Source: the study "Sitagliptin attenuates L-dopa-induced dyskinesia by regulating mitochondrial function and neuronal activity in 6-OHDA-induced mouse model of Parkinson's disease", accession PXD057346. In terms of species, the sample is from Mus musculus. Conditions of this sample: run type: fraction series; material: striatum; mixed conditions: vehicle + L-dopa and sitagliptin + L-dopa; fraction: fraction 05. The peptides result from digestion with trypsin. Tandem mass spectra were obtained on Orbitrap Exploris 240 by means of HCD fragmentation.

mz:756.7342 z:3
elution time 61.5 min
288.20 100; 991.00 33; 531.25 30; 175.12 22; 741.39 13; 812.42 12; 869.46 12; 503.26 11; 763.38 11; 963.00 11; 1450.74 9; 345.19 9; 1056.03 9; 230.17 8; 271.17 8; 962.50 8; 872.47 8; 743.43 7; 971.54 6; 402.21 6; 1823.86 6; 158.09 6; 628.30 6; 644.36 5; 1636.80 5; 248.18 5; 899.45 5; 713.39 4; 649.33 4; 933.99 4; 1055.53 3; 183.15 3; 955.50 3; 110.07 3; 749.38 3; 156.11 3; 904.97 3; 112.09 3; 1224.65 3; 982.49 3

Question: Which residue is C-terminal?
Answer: R, arginine.

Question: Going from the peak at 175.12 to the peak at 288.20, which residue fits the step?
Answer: The residue matching the gap of 113.08 is leucine or isoleucine (L/I), residue mass 113.08.

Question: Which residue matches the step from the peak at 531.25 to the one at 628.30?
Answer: A residue mass of 97.05, that of proline (P), matches the observed gap of 97.05.

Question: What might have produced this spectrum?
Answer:
* [TMT6plex]-N[Deamidated]GEPLASQNRVEVLAGDLR (prob. 0.99)

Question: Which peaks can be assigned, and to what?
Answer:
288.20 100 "y2+"; 991.00 33 "b17++"; 531.25 30 "b3+"; 175.12 22 "y1+"; 741.39 13 "b5+"; 812.42 12 "b6+"; 869.46 12 "b14++"; 503.26 11 "a3+"; 763.38 11 "b12++"; 963.00 11 "y18++ isotope"; 1450.74 9 "unknown"; 345.19 9 "b1+"; 1056.03 9 "unknown"; 230.17 8 "intact tag"; 271.17 8 "y2-NH3+"; 962.50 8 "y18++"; 872.47 8 "y8+"; 743.43 7 "y7+"; 971.54 6 "y9+"; 402.21 6 "b2+"; 1823.86 6 "unknown"; 158.09 6 "y1-NH3+"; 628.30 6 "b4+"; 644.36 5 "y6+"; 1636.80 5 "unknown"; 248.18 5 "unknown"; 899.45 5 "b7+"; 713.39 4 "a5+"; 649.33 4 "b10++"; 933.99 4 "y17++"; 1055.53 3 "unknown"; 183.15 3 "unknown"; 955.50 3 "unknown"; 110.07 3 "unknown"; 749.38 3 "unknown"; 156.11 3 "unknown"; 904.97 3 "b15++"; 112.09 3 "R-NH3 immonium"; 1224.65 3 "y11-NH3+"; 982.49 3 "b17-NH3++"

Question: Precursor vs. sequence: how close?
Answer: m/z calculated: 756.7430. Resulting error: -11.7 ppm.